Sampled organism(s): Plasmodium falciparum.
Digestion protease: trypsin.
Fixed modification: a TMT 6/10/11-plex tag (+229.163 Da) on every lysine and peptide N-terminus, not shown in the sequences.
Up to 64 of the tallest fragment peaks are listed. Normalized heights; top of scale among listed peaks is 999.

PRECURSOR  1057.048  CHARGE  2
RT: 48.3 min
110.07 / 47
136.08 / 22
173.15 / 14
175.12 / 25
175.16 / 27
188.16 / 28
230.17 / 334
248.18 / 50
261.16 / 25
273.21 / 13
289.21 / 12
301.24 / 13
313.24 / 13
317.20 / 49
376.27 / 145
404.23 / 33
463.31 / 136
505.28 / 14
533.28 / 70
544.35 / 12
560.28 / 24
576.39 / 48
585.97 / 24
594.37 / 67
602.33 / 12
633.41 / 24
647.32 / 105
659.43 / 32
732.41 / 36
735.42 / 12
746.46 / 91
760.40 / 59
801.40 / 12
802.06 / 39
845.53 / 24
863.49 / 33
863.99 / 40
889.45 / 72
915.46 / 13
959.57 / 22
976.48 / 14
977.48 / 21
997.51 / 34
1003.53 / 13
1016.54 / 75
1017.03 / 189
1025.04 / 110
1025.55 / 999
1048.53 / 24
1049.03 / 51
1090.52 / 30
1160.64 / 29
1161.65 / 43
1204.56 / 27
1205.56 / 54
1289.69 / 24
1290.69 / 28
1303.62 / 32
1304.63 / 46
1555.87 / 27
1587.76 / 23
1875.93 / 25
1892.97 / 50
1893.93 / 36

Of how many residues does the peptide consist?
Length: 15 residues.

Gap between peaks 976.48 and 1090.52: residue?
Gap of 114.04 observed, consistent with residue mass 114.04 for asparagine (N).

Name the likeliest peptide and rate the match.
SSENIQ(deam)SNNVSM(ox)ISK
Confidence: 0.99

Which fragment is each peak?
intact tag = 230.17 | y1 = 376.27 | y2 = 463.31 | precursor-CH4SO^2 = 1025.04 | b4 = 647.32 | y5-CH4SO = 746.46 | b6 = 889.45 | b3 = 533.28 | b5 = 760.40 | precursor-NH3^2 iso1 = 1049.03 | b1 = 317.20 | y3 = 576.39 | b10 iso1 = 1304.63 | a5 = 732.41 | b2 = 404.23 | b10 = 1303.62 | y4-CH4SO = 659.43 | b8 = 1090.52 | y9-CH4SO = 1160.64 | y10-CH4SO iso1 = 1290.69 | b9 = 1204.56 | precursor-NH3^2 = 1048.53 | y6-CH4SO = 845.53 | y10-CH4SO = 1289.69 | y7-CH4SO = 959.57 | a3 = 505.28 | b7 = 976.48 | a1 = 289.21

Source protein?
Nucleoside transporter 4 (PF3D7_0103200, Q8I2A8), residues 231 to 245.